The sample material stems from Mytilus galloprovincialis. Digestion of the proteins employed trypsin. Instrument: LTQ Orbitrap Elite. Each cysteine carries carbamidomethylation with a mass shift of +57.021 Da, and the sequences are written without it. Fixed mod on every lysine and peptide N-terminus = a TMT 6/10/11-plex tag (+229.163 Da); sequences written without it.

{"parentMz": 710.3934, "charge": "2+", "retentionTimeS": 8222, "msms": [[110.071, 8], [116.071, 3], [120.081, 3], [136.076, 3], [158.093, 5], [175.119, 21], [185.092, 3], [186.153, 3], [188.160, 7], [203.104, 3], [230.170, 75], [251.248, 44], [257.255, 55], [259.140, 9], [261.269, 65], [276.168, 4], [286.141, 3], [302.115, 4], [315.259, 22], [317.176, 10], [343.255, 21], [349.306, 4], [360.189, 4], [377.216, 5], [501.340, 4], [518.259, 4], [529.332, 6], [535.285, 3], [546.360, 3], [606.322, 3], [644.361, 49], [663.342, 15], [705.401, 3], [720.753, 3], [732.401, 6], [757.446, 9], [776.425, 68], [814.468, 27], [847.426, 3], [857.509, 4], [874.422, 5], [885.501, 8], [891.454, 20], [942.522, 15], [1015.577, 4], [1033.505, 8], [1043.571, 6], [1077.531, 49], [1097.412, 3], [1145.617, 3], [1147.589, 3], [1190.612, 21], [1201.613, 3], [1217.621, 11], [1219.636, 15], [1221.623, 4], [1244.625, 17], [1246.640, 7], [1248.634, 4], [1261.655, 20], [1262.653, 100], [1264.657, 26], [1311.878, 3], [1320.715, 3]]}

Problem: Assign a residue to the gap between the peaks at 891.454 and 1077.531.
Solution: gap=186.077; residue=tryptophan (W); residue mass=186.079

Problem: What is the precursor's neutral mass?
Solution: Computed: 1418.772 Da. Method: (m/z − 1.00728) × 2.

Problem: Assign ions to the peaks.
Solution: 663.342 y7; 776.425 y8; 891.454 y9; 1077.531 y10; 343.255 b1; 529.332 b2; 644.361 b3; 757.446 b4; 885.501 b5; 942.522 b6; 1043.571 b7; 874.422 y9-17; 315.259 a1; 501.340 a2; 857.509 a5; 1015.577 a7; 230.170 tag ion

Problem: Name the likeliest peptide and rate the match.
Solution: LWDLQGTTAVS (90%)

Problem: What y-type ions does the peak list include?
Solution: y7, y8, y9 and y10.

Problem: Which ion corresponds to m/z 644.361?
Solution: That peak, m/z 644.361, is b3: the first 3 residues (LWD), charge 1+.

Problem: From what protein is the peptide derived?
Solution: Serine/threonine-protein phosphatase (MGAL_10B079012, A0A8B6GWK8), residues 435 to 445.

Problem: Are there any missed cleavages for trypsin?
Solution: Zero.